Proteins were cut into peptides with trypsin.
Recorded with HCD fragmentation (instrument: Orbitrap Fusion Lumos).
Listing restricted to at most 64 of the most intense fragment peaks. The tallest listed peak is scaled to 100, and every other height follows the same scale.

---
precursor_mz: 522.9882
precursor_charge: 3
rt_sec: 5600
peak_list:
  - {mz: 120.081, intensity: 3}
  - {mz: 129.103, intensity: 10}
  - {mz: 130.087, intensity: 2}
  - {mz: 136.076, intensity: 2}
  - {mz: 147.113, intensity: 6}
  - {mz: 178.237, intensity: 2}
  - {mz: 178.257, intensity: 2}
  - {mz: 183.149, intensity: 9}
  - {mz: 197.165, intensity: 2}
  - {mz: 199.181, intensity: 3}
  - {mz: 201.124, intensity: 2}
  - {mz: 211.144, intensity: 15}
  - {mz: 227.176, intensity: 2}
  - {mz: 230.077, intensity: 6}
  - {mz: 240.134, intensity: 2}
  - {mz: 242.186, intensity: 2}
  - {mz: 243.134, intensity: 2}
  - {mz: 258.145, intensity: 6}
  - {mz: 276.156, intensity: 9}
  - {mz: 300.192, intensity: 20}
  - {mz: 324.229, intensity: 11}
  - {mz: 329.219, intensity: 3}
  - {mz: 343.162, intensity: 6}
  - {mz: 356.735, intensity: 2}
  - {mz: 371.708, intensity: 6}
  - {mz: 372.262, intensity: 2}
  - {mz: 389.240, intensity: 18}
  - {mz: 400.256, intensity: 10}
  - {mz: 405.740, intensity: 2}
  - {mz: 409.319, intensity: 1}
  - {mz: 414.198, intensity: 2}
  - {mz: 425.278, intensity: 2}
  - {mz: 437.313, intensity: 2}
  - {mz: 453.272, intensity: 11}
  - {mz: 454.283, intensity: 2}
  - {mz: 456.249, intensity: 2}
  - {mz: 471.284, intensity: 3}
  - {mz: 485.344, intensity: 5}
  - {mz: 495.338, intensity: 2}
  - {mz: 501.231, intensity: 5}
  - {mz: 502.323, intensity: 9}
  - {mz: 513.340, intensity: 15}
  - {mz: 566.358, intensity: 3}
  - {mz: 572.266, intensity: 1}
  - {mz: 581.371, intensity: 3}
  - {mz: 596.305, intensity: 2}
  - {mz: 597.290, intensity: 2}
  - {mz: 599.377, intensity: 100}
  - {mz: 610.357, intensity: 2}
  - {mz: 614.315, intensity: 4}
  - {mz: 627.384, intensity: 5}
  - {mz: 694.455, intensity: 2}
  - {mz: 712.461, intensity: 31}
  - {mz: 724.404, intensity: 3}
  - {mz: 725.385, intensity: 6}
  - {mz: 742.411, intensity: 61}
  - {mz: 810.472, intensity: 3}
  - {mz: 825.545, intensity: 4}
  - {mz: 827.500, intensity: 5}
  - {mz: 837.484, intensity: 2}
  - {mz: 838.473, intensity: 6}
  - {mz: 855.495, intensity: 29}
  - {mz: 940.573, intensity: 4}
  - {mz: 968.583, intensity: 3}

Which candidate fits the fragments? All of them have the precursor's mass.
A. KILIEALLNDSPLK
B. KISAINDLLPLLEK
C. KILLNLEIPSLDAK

B fits best.

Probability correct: 0.99
Peak identities: {"599.377": "y5", "742.411": "b7", "712.461": "y6", "855.495": "b8", "300.192": "y5^2", "389.240": "y3", "211.144": "internal LP", "513.340": "b5", "453.272": "internal PLLE", "324.229": "internal LLP", "400.256": "b4", "129.103": "y1-H2O", "502.323": "y4", "183.149": "internal LP-CO", "276.156": "y2", "343.162": "internal IND", "230.077": "internal ND", "371.708": "b7^2", "147.113": "y1", "838.473": "b8-NH3", "725.385": "b7-NH3", "258.145": "y2-H2O", "827.500": "a8", "627.384": "b6", "485.344": "a5", "825.545": "y7", "940.573": "y8", "199.181": "internal LL-CO", "968.583": "b9", "581.371": "y5-H2O", "724.404": "b7-H2O", "329.219": "b3", "130.087": "y1-NH3", "243.134": "internal LE", "837.484": "b8-H2O", "201.124": "internal IS", "242.186": "b2", "437.313": "internal LLPL", "372.262": "a4", "694.455": "y6-H2O", "356.735": "y6^2", "610.357": "b6-NH3", "456.249": "internal INDL", "414.198": "internal AIND", "227.176": "internal LL"}